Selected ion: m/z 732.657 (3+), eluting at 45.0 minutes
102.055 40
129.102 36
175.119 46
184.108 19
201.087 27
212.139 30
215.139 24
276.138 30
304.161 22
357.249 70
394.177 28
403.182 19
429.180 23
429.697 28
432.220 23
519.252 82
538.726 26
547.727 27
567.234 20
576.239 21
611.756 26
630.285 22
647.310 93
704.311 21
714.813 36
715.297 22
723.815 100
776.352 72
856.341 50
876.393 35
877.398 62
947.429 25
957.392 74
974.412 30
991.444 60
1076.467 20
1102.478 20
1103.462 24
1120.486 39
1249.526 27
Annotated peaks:
175.119 y1
304.161 y2
432.220 y3
519.252 y4
647.310 y5
776.352 y6
877.398 y7
991.444 y8
1120.486 y9
1249.526 y10
276.138 b2
704.311 b6
403.182 b7++
876.393 b8
947.429 b9
1076.467 b10
630.285 y5-NH3
974.412 y8-NH3
1102.478 y9-H2O
1103.462 y9-NH3
212.139 b2-CH4SO
394.177 b7-H2O++
429.697 b8-H2O++
201.087 internal-AE
429.180 internal-PAME
102.055 imm E
Leading candidate: M[Oxidation]KPAMETAAEENTEQSQER
Confidence: strong, 90%
Could also be: MKPAM[Oxidation]ETAAEENTEQSQER, very weak, 5%
Elemental formula: C86H142N26O37S2
Theoretical neutral mass: 2194.9471 Da
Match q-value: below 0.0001
Protein match: Neuronal membrane glycoprotein M6-b (Gpm6b, P35803)
Protein's organism: Mus musculus
Observed mass: 2194.949 Da

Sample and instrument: Derived from Mus musculus. Experimental condition: genotype: wild type; material: forebrain; extract: integral membrane fraction (carbonate-extracted); time: adult. The proteins were cleaved with trypsin.